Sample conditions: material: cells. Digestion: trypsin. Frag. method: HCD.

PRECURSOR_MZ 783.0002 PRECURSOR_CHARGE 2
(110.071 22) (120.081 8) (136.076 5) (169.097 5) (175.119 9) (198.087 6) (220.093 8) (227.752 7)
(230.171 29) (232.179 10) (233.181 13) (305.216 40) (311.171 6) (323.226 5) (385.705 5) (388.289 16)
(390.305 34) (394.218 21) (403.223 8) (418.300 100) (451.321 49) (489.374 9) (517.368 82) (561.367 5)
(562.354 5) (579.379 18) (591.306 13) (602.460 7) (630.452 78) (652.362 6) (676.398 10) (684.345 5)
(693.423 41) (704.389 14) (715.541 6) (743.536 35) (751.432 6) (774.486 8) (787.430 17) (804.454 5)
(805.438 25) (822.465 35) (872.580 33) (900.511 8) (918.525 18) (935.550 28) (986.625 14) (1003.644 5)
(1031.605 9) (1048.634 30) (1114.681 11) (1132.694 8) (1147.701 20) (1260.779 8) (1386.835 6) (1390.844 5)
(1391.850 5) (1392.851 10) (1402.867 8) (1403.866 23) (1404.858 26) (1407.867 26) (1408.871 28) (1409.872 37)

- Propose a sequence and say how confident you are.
  (+304.21)-LVLLENQK(+304.21) [firm, 99%]

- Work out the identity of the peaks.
  * 451.321 = y1
* 579.379 = y2
* 693.423 = y3
* 822.465 = y4
* 935.550 = y5
* 1048.634 = y6
* 1147.701 = y7
* 418.300 = b1
* 517.368 = b2
* 630.452 = b3
* 743.536 = b4
* 872.580 = b5
* 986.625 = b6
* 1114.681 = b7
* 561.367 = y2-H2O
* 562.354 = y2-NH3
* 676.398 = y3-NH3
* 804.454 = y4-H2O
* 805.438 = y4-NH3
* 403.223 = y4-NH3++
* 918.525 = y5-NH3
* 1031.605 = y6-NH3
* 390.305 = a1
* 489.374 = a2
* 602.460 = a3
* 715.541 = a4
* 774.486 = parent-NH3++
* 305.216 = cleaved tag

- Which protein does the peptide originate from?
  Peregrin (BRPF1, P55201), residues 771 to 778.

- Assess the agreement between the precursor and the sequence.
  Theory gives m/z 782.9995; the error is then +0.8 ppm.